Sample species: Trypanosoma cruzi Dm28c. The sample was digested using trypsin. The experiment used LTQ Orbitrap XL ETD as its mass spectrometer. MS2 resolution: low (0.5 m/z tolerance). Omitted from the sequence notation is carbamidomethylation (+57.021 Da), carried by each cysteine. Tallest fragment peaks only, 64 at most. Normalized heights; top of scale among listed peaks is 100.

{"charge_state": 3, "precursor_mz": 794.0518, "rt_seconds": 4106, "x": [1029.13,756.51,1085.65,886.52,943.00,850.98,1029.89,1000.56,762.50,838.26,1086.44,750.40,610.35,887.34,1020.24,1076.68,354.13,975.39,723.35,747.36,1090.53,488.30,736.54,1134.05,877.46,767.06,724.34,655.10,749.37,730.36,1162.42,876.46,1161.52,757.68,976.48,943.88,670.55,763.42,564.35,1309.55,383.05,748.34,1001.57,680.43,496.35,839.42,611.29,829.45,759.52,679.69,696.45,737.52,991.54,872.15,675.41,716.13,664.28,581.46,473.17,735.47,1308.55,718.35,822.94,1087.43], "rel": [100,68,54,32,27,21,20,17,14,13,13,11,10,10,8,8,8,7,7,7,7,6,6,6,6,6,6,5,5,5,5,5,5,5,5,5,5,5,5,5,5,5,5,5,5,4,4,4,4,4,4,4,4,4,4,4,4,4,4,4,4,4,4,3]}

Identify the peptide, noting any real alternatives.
{"LPIGDLATQYFADHDIFCAGR": "99%"}

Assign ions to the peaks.
496.35  b5
610.35  y5 or b11++
680.43  b7
723.35  y6
736.54  y12++
750.40  y20-H2O+++
756.51  y20+++
829.45  b15++
838.26  y7
839.42  y7 iso1
850.98  y14++
886.52  y15++
943.00  y16++
975.39  y8
976.48  y8 iso1
1000.56  y17++
1020.24  y18-H2O++
1029.13  y18++
1085.65  y19++
1090.53  y9
1134.05  y20++
1161.52  y10
1308.55  y11

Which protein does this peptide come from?
T-complex protein 1 subunit eta (TCDM_00106, V5C2S4), residues 291 to 311.